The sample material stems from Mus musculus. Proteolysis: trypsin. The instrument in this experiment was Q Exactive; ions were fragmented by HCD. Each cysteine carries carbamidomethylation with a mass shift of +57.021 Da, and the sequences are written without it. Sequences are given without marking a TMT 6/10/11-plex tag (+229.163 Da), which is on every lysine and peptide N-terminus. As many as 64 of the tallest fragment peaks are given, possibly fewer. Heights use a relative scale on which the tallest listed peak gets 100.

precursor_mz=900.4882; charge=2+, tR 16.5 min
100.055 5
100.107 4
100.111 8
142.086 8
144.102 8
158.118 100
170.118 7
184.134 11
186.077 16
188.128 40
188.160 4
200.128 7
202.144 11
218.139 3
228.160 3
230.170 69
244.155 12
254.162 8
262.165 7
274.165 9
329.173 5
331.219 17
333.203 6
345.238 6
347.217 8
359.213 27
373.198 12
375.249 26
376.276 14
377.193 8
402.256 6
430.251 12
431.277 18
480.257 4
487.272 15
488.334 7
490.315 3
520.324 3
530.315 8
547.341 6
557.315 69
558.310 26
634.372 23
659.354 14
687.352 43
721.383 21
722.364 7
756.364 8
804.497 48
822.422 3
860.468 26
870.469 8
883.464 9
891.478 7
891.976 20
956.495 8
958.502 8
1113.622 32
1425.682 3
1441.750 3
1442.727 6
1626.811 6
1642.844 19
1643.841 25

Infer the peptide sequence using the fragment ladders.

Precursor m/z 900.4882, charge 2+, neutral mass 1798.962 Da.

y ions: C-terminus first, starting mass water plus a proton (19.018):
y1 376.276: +357.258 = K(+229.16)
y2 490.315: +114.039 = N
y3 547.341: +57.026 = G
y4 634.372: +87.031 = S
y6 860.468: +226.096 = a gap, perhaps E + P
y8 1113.622: +253.154 = a gap, perhaps P + R
y 1441.750: +328.128 = an open gap
Final y -> MH+: 358.22 = E with the terminal +229.16

b series, N-terminal residue first, counted from a proton (1.007):
b1 359.213: +358.206 = E with the terminal +229.16
b2 430.251: +71.038 = A
b3 487.272: +57.021 = G
b4 558.310: +71.038 = A
b5 687.352: +129.042 = E

Reading, N- to C-terminus: EAGAE<gap 253.154><gap 226.096>SGNK (unresolved stretches are given as masses).

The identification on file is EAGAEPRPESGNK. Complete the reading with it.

The gap of 253.154 is PR, calculated 253.154.
The gap of 226.096 is PE, calculated 226.095.
Peptide mass: 1798.958 Da (calculated).

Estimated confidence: 99%
Assigned peaks: tag ion 230.170, a1 331.219, b1 359.213, y1 376.276, a2 402.256, b2 430.251, int EPRP 480.257, b3 487.272, y2 490.315, y3-17 530.315, y3 547.341, y8^2+ 557.315, b4 558.310, y4 634.372, a5 659.354, b5 687.352, y12^2+ 721.383, y6 860.468, precursor-18^2+ 891.478, precursor-17^2+ 891.976, y8 1113.622, y12 1441.750